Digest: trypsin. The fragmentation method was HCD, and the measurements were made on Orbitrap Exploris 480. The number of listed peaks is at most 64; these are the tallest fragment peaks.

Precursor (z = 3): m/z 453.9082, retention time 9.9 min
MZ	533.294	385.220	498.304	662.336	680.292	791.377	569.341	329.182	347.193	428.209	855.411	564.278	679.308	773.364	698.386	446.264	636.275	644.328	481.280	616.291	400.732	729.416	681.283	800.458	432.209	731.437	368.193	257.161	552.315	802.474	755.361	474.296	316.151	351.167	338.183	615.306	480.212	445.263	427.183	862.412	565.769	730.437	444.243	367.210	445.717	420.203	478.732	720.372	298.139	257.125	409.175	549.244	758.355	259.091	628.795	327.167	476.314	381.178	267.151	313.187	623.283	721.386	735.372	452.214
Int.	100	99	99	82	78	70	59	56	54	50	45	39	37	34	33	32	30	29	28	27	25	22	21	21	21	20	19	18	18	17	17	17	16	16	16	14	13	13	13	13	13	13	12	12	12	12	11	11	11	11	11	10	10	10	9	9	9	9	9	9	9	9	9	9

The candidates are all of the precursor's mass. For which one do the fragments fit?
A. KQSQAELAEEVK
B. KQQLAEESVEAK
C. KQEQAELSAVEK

Chosen: B (KQQLAEESVEAK). b and y ions matched in the spectrum: 1 for A, 12 for B and 4 for C.

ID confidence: 0.99
Ion assignments:
347.193: y3
446.264: y4
533.294: y5
267.151: y5(2+)
662.336: y6
791.377: y7
862.412: y8
257.161: b2
385.220: b3
498.304: b4
569.341: b5
698.386: b6
329.182: y3-H2O
644.328: y6-H2O
773.364: y7-H2O
367.210: b3-H2O
368.193: b3-NH3
481.280: b4-NH3
552.315: b5-NH3
257.125: QQ internal
259.091: EE internal
298.139: ESV-H2O internal
313.187: QLA internal
316.151: ESV internal